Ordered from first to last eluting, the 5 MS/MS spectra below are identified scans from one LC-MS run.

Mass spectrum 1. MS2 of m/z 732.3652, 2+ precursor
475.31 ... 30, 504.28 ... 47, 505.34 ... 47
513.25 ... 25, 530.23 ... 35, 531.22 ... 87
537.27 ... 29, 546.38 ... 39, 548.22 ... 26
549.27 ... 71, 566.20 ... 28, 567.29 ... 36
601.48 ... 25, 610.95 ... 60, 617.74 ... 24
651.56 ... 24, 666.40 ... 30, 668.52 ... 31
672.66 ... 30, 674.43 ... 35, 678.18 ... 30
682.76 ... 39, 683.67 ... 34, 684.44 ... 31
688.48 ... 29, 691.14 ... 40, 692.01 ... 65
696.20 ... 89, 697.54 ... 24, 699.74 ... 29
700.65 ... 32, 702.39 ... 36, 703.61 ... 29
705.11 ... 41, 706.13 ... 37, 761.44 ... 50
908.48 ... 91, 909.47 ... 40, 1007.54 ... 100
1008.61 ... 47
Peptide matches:
1) EINVVM(ox)SQANVSR via the M+1 peak, fairly confident, 95%
Peak annotations: 475.31 = y4; 504.28 = y9++; 537.27 = b5-H2O; 546.38 = y5; 610.95 = y11++; 674.43 = y6; 702.39 = b6; 761.44 = y7; 908.48 = y8; 909.47 = y8 iso1; 1007.54 = y9; 1008.61 = y9 iso1

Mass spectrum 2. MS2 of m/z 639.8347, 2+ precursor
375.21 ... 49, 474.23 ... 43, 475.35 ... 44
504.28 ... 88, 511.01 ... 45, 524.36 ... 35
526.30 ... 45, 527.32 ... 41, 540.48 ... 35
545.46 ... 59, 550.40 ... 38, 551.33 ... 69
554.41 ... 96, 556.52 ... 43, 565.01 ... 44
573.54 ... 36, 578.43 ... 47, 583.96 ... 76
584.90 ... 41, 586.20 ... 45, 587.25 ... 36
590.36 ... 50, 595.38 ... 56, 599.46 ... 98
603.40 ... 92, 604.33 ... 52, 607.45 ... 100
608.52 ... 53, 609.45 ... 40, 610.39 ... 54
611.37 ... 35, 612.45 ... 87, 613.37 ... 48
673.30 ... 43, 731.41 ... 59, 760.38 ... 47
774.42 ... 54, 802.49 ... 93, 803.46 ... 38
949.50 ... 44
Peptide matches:
1) GLSAM(ox)AQVESLR via the M+1 peak, confident, 99%
Peak annotations: 375.21 = y3; 475.35 = y8++; 504.28 = y4; 511.01 = y9++; 554.41 = y10++; 603.40 = y5; 731.41 = y6; 774.42 = b8; 802.49 = y7; 803.46 = y7 iso1; 949.50 = y8

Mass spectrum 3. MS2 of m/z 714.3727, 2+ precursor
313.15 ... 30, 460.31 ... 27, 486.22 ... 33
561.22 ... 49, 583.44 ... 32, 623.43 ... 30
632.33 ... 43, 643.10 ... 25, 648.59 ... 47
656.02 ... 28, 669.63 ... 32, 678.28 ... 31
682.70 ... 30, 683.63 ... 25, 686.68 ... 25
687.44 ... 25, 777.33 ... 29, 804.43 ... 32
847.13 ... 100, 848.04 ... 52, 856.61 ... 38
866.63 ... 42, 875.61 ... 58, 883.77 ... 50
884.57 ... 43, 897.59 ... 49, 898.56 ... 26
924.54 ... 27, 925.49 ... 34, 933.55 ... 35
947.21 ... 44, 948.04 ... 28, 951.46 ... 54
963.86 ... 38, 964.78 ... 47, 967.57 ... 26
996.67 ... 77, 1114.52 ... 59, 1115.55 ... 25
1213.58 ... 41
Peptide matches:
1) NVVYFTAATADVR via the M+1 peak, confident, 99%
Peak annotations: 313.15 = b3; 460.31 = y4; 561.22 = y5; 623.43 = b5; 632.33 = y6; 777.33 = b7-H2O; 804.43 = y8; 951.46 = y9; 967.57 = b9; 1114.52 = y10; 1115.55 = y10 iso1; 1213.58 = y11

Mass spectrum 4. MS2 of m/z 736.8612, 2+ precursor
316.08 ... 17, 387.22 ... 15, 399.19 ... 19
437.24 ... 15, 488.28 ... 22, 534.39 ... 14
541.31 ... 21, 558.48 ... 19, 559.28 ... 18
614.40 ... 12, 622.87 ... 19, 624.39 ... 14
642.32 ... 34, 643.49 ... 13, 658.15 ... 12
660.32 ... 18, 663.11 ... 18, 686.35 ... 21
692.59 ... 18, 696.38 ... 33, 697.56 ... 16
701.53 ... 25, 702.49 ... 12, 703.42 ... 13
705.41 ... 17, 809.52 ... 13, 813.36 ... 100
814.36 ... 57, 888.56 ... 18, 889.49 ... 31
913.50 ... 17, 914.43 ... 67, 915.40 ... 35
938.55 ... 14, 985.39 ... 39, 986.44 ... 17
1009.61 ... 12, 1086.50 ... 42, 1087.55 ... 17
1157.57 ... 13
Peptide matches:
1) APFATATPNGFELH, fairly confident, 90%
Peak annotations: 316.08 = b3; 387.22 = b4; 488.28 = b5; 541.31 = b6-H2O; 559.28 = b6; 642.32 = b7-H2O; 643.49 = b7-H2O iso1; 660.32 = b7; 701.53 = y13++; 813.36 = y7; 814.36 = y7 iso1; 914.43 = y8; 915.40 = y8 iso1; 985.39 = y9; 986.44 = y9 iso1; 1086.50 = y10; 1087.55 = y10 iso1; 1157.57 = y11

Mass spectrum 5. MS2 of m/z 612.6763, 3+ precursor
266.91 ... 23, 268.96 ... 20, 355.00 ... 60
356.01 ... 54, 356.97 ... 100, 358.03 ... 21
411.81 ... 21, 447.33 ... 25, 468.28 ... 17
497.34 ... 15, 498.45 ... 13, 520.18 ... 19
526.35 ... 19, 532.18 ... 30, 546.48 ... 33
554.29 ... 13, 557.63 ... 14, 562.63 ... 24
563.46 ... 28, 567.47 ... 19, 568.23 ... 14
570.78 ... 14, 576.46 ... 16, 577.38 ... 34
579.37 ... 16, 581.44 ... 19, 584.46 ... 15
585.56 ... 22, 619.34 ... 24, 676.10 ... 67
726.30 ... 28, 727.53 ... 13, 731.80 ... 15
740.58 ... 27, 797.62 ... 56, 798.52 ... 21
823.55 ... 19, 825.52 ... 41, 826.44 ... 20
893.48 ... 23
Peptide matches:
1) QINELIEAVVMPITHK via the M+1 peak, fairly confident, 95%
Peak annotations: 447.33 = b8-H2O++; 532.18 = y14+++; 546.48 = b10-H2O++; 562.63 = y10++; 619.34 = y11++; 676.10 = y12++; 726.30 = y6; 740.58 = y13++; 797.62 = y14++; 825.52 = y7; 826.44 = y7 iso1

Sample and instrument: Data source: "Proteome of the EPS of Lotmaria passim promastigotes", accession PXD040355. Experimental condition: organism: Lotmaria passim; material: extracellular polymeric substances with extracellular vesicles from promastigotes; time: late-log phase; extract: 100,000 x g ultracentrifugation pellet, in-gel trypsin digest. Digestion protease: trypsin. Acquisition: CID on LTQ Orbitrap Velos. Low-resolution MS/MS; allow 0.5 m/z on fragment masses.